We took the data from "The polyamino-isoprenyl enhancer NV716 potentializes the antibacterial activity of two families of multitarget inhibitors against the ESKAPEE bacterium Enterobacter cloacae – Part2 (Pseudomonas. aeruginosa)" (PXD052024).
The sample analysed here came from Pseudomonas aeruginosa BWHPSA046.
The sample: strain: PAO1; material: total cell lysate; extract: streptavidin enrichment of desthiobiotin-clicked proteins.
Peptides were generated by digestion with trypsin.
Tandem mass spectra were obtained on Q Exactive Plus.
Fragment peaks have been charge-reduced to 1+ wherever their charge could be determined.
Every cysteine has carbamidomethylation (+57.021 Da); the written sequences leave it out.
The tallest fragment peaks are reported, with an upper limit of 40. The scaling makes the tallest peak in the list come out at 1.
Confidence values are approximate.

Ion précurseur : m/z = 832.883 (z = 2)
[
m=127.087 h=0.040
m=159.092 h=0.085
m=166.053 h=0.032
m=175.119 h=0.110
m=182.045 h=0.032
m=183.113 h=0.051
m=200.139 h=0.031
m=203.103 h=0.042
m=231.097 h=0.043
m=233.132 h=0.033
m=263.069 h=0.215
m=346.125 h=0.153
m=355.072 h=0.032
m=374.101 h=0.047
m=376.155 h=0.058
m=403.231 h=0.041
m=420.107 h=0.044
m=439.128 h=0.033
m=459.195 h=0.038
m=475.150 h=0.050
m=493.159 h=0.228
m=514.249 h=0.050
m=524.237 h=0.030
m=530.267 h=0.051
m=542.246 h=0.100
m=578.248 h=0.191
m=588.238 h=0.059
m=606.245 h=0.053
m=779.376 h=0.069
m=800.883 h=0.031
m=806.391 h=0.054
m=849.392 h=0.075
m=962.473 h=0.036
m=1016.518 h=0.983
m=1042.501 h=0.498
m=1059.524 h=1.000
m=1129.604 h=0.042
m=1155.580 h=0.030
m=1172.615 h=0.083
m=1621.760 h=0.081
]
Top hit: TEDM[Oxidation]LPICDK[Carbamyl]LDR (fairly confident)
Cleavages seen: 8 of 12
Ions assigned:
- y1, 175.119
- a2, 203.103
- b2, 231.097
- int(DM[Oxidation]), 263.069
- b3, 346.125
- int(DM[Oxidation]L), 376.155
- y3, 403.231
- b4-18, 475.150
- b4, 493.159
- y8(2+), 530.267
- b5-64, 542.246
- a5, 578.248
- b5-18, 588.238
- b5, 606.245
- precursor-64(2+), 800.883
- y6, 849.392
- y7, 962.473
- y8-17, 1042.501
- y8, 1059.524
- y9-17, 1155.580
- y9, 1172.615